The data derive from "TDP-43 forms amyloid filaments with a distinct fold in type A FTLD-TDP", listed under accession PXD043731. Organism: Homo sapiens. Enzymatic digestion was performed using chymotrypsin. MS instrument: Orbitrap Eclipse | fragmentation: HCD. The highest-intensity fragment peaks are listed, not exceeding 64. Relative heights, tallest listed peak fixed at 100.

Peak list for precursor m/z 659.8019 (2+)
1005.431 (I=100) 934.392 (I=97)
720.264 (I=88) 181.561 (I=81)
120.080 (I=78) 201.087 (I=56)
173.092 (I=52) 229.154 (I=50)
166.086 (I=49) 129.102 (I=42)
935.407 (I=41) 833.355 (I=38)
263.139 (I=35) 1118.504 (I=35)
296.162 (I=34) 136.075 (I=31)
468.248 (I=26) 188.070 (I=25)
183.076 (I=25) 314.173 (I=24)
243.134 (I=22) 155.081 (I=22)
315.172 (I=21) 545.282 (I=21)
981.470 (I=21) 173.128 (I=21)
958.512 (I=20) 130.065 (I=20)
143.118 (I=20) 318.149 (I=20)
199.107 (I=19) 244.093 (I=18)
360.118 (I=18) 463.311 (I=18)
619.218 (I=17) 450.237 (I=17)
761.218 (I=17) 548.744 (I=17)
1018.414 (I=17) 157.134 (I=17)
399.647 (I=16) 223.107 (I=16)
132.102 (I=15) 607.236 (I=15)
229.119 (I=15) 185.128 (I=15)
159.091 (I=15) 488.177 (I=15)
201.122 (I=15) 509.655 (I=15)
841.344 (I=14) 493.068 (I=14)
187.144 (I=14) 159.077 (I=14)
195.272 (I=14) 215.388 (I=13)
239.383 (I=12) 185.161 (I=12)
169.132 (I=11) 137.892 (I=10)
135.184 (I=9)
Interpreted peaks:
y1 166.086
y2 223.107
y3 360.118
y4 488.177
y5 619.218
y6 720.264
y7 833.355
y8 934.392
y9 1005.431
y10 1118.504
b2 201.087
b3 314.173
b2-H2O 183.076
b3-H2O 296.162
b5-H2O 468.248
a2 173.092
int AL-CO 157.134
int AL 185.128
immonium F 120.080
Ranked matches:
1) EALATITMQDGF, carrying a sodium ion in place of a proton (+21.982 Da) at an undetermined site (fairly confident)
Protein match: Myelin and lymphocyte protein (MAL, P21145) | Precursor neutral mass: 1317.589 Da